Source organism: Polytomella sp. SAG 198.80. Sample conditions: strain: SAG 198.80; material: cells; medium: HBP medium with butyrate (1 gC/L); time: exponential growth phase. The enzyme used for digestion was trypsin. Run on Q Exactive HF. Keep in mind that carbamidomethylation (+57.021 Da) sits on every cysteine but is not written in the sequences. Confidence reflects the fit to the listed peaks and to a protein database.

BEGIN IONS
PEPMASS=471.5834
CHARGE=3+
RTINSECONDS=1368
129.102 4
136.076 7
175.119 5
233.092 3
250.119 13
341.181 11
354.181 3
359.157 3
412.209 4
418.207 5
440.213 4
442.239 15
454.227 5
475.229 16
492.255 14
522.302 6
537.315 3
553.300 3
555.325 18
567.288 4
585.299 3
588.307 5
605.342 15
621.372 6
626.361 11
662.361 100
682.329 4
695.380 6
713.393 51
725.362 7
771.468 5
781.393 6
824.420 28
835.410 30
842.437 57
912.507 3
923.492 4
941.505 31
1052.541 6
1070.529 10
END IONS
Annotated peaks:
y8: 842.437
y7: 713.393
y9: 941.505
y8-H2O: 824.420
y5: 555.325
y4: 442.239
y6: 626.361
y10-H2O: 1052.541
y7-H2O: 695.380
b5-H2O: 454.227
y9-H2O: 923.492
y1-H2O: 129.102
y5-H2O: 537.315
GTAE internal: 359.157
b6-H2O: 553.300
Best candidate: IGTAEVESALTGHK
Conf.: 99%
Molecular formula: C60H101N17O22
Monoisotopic mass: 1411.7307 Da
Precursor mass error: -1.7 ppm
Matched intensity: 46%
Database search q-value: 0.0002
Observed mass: 1411.728 Da